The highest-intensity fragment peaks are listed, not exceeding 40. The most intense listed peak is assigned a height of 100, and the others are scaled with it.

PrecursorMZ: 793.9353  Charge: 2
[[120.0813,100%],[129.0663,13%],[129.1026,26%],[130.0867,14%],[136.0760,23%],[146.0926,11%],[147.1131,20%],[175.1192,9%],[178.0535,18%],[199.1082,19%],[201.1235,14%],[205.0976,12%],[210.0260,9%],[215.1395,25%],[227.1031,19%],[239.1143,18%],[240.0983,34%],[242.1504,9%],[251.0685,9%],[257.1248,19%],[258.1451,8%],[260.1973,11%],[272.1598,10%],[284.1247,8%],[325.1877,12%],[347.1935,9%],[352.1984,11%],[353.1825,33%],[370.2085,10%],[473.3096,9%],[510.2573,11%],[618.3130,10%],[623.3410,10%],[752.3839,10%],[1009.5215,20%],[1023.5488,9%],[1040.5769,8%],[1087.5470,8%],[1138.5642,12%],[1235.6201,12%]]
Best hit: QQLLQQDLM[+15.9949]NVLK
P(correct): 90%
Modified residues: oxidation on M9 | Formula: C68H119N19O22S | Calculated mass: 1585.8498 Da | Error: +3.9 ppm | Explained intensity: 34% | Cleavages seen: 5 of 12 | Measured neutral mass: 1585.856 Da | Order not fixed by the main ion series: L4-M9, N10-V11
Peaks accounted for:
129.1026 → y1-H2O
130.0867 → y1-NH3
147.1131 → y1
239.1143 → b2-H2O
240.0983 → b2-NH3
257.1248 → b2
260.1973 → y2
352.1984 → b3-H2O
353.1825 → b3-NH3
370.2085 → b3
473.3096 → y4
1040.5769 → y9-CH4SO
1087.5470 → y9-NH3

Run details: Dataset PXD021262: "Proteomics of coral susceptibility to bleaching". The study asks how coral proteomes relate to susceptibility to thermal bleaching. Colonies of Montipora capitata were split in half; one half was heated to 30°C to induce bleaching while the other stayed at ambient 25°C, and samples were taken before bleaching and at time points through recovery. Recorded for this sample: organism: Montipora capitata; material: coral tissue and skeletal matrix. Enzyme used for proteolysis: trypsin. Mass spectrometer: Q Exactive. Fragmentation method: HCD.